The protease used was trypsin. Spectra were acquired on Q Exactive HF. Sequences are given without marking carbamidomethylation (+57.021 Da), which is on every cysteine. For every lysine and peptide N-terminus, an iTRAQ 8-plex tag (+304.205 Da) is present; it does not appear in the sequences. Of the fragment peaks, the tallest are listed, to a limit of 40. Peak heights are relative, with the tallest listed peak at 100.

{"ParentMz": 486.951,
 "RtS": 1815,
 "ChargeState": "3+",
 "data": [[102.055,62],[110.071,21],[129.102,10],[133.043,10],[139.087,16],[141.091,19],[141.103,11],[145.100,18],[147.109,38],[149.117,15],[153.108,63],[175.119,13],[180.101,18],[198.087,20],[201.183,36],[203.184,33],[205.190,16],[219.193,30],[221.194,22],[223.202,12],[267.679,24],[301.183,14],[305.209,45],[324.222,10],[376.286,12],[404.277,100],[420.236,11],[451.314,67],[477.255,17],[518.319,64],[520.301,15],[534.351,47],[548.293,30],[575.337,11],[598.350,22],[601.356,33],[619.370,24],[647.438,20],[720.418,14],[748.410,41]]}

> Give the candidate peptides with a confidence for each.
VNTELM(+15.99)K
Match confidence: 99%

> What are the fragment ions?
102.055: imm(E), 305.209: tag ion, 376.286: a1, 404.277: b1, 451.314: y1, 518.319: b2, 534.351: y2-CH4SO, 598.350: y2, 601.356: b3-H2O, 619.370: b3, 647.438: y3-CH4SO, 720.418: a4, 748.410: b4

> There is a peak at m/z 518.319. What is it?
The ion b2 gives the peak at m/z 518.319; it corresponds to the first 2 residues (VN), charge 1+.

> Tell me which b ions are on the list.
b1, b2, b3 and b4.

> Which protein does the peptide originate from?
Tripeptidyl-peptidase 1 (A0A8C2RJF6), residues 349 to 355 (not unique: other genes encoding it, 3).